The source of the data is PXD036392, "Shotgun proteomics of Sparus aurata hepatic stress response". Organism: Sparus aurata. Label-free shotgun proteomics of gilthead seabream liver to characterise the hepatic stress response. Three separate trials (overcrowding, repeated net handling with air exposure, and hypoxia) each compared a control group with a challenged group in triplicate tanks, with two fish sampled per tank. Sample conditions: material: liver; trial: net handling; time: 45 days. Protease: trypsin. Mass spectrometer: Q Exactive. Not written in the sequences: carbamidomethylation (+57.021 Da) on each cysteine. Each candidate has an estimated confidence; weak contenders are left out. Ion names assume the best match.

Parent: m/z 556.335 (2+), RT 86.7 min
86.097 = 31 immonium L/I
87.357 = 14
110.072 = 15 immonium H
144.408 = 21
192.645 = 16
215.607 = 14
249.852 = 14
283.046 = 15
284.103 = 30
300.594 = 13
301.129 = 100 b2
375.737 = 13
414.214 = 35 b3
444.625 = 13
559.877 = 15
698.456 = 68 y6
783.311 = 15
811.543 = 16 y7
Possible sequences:
#1 YHIPLLLSR	90%
Formula: C53H86N14O12
Explained intensity: 58%
Species: Sparus aurata
Order taken from the database: Y1-H2, P4-R9